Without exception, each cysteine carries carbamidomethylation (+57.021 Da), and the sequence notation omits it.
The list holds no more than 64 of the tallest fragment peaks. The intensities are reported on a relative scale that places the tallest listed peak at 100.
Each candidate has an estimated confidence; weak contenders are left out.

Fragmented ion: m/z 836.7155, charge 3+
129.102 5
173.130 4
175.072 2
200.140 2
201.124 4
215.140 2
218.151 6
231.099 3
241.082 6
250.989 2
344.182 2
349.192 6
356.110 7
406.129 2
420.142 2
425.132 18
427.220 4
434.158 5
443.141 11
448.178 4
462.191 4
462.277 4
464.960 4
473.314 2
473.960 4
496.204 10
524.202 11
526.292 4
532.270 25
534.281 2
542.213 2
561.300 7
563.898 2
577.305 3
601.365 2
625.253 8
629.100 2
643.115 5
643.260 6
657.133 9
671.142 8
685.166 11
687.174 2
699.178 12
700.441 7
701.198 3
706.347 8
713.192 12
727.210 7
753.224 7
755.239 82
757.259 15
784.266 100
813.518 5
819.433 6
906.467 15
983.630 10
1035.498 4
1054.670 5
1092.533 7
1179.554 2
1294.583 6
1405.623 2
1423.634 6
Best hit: (-17.03)-QEDSVTELTVEDSGESLEDLMAK (prob. 0.99)
Calculated monoisotopic mass: 2507.1109 Da; Mass error: +5.5 ppm; Backbone bonds with an ion: 17 of 22; Protein's organism: Homo sapiens; Observed mass: 2507.125 Da
Peak annotations: {"218.151": "y2", "349.192": "y3", "462.277": "y4", "577.305": "y5", "706.347": "y6", "819.433": "y7", "906.467": "y8", "1035.498": "y9", "1092.533": "y10", "1179.554": "y11", "1294.583": "y12", "1423.634": "y13", "241.082": "b2", "356.110": "b3", "443.141": "b4", "542.213": "b5", "643.260": "b6", "129.102": "y1-H2O", "200.140": "y2-H2O", "201.124": "y2-NH3", "1405.623": "y13-H2O", "425.132": "b4-H2O", "524.202": "b5-H2O", "625.253": "b6-H2O", "344.182": "internal-TEL"}

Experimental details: This one is from Homo sapiens. The digesting enzyme was trypsin. The fragments were produced by HCD.